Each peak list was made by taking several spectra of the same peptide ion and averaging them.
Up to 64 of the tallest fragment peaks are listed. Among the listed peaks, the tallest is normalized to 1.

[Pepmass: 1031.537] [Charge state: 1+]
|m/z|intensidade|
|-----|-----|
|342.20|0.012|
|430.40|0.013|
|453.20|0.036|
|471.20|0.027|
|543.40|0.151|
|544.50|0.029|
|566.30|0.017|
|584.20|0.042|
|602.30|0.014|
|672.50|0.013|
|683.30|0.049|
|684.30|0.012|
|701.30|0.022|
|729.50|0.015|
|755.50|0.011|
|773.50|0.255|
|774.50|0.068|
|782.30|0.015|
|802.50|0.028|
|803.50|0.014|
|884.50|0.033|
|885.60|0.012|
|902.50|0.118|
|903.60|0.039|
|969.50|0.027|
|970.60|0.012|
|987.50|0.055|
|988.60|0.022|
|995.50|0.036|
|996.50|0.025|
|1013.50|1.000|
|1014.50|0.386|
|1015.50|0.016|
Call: EETEIVVGR
Conf.: 99%
Modifications: none | Elemental formula: C43H74N12O17 | Intensity explained: 68% | Backbone bonds with an ion: 3 of 8 | Protein: Vitellogenin-2 (VTG2, P02845) | Location: 902-910 | Protein's organism: Gallus gallus
Ion assignments: y5 543.40 | y7 773.50 | y8 902.50 | b4-H2O 471.20 | b5-H2O 584.20 | b6-H2O 683.30 | p-H2O 1013.50 | y5 M+1 544.50 | b6-H2O M+1 684.30 | y7 M+1 774.50 | y8 M+1 903.60

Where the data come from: The sample was prepared from Gallus gallus. Fragmented using CID. MS2 resolution: low (0.5 m/z tolerance).